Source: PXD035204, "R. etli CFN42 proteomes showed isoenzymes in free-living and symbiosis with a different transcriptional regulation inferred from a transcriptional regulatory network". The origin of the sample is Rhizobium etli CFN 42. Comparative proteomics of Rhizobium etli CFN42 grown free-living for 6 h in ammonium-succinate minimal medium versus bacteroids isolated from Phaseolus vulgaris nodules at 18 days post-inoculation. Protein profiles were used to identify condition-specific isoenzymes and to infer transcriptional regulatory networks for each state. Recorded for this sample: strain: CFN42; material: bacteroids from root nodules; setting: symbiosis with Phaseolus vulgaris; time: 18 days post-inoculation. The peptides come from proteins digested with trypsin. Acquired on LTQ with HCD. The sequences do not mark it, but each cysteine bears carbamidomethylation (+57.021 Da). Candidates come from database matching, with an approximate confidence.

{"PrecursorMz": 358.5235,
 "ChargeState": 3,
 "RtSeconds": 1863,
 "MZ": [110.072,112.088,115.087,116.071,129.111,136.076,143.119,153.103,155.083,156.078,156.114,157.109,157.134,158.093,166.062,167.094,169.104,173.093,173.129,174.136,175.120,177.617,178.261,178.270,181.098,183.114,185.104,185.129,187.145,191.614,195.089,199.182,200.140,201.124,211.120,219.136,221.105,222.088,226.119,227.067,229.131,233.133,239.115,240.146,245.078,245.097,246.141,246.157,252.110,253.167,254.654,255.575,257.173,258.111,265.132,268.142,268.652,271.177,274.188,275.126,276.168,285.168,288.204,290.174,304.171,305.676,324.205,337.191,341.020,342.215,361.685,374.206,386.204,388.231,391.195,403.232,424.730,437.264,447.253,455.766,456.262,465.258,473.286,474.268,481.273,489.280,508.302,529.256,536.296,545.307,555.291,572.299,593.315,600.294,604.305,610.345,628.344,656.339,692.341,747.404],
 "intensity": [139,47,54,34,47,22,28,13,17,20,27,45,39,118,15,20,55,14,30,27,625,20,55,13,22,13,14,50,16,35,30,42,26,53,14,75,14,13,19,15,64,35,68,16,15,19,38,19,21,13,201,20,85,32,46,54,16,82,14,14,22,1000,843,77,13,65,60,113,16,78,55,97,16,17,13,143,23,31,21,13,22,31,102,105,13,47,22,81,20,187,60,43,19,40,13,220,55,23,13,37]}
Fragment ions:
175.120,y1 +R
288.204,y2 +L
403.232,y3 +D
474.268,y4 +A
545.307,y5 +A
692.341,y6 +M(ox)
285.168,b2 +RQ
191.614,b3++ +P
529.256,b4 +M(ox)
265.132,b4++
600.294,b5 +A
157.109,y1-H2O
158.093,y1-NH3
271.177,y2-NH3
386.204,y3-NH3
456.262,y4-H2O
628.344,y6-CH4SO
268.142,b2-NH3
465.258,b4-CH4SO
536.296,b5-CH4SO
257.173,a2
572.299,a5
337.191,parent-CH4SO+++
226.119,int QP
245.097,int PM(ox)
258.111,int AAD
112.088,imm(R-NH3)
Suggested sequence: RQPM(ox)AADLR (0.99)
Modifications: oxidation on M4
Calculated mass: 1072.5448 Da
Precursor mass error: +3.6 ppm
Explained intensity: 58%
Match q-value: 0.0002
Protein: Phosphate-specific transport system accessory protein PhoU (phoU, Q2KCV4)
Residues whose order the peaks leave open: R1-Q2